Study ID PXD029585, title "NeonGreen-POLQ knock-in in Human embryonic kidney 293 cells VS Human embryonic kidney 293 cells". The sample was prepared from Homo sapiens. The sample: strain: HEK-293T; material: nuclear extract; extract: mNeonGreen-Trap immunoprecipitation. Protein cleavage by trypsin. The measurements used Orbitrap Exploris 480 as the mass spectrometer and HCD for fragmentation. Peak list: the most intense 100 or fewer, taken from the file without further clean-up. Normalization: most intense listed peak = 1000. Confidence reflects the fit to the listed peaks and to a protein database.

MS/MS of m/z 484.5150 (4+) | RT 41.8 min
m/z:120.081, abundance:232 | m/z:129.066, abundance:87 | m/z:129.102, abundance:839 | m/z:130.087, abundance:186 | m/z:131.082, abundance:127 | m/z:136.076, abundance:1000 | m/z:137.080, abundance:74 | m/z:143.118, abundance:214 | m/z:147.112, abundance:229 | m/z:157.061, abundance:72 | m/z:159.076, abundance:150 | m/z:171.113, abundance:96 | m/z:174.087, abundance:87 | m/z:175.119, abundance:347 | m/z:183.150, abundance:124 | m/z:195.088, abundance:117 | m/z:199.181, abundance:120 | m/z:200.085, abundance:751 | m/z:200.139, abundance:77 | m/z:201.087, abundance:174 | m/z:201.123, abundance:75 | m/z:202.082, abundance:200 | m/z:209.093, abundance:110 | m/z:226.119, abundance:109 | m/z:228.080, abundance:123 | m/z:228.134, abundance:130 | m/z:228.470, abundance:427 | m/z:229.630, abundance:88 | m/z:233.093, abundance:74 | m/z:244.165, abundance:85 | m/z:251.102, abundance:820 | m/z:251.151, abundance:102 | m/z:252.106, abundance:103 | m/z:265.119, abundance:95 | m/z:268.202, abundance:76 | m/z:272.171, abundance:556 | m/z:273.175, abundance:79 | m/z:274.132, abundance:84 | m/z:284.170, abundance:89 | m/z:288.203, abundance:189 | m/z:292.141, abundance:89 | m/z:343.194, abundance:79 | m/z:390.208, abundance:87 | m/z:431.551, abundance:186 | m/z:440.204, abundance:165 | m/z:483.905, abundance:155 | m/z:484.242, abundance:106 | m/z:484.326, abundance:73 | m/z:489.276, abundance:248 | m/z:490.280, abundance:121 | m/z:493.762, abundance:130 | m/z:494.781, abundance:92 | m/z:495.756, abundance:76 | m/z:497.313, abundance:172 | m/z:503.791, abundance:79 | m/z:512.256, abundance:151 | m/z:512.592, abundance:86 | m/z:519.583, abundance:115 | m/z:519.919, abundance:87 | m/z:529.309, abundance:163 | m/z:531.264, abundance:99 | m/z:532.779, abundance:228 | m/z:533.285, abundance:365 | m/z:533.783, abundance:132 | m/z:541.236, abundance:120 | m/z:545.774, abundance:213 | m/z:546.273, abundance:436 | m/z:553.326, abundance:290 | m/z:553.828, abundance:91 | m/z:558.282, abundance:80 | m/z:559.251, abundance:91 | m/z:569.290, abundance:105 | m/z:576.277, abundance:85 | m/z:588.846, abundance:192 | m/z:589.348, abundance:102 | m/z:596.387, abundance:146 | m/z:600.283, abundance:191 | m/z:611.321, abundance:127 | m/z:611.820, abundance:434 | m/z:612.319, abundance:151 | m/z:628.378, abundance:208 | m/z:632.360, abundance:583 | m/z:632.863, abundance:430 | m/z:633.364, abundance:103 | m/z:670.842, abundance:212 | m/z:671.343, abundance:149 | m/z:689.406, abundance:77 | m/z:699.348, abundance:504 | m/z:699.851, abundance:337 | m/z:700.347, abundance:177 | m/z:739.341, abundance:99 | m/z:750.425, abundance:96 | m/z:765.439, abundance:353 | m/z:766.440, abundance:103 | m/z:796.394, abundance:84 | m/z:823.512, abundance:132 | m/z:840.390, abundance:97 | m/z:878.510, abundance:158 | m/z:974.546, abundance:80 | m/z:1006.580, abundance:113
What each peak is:
175.119,y1
272.171,y2
529.309,y4
628.378,y5
765.439,y6
878.510,y7
1006.580,y8
503.791,y8++
553.326,y9++
588.846,y10++
632.360,y11++
202.082,b2
559.251,b6
494.781,y8-H2O++
541.236,b6-H2O
174.087,a2
273.175,y2 M+1
553.828,y9++ M+1
589.348,y10++ M+1
632.863,y11++ M+1
633.364,y11++ M+2
766.440,y6 M+1
Suggested sequence: NSAGQTLSAVQLHVKEPR - very strong, 99%
Molecular formula: C82H139N27O27
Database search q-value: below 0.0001
Order not shown by the fragments: N1-S2, A3-T6, K15-E16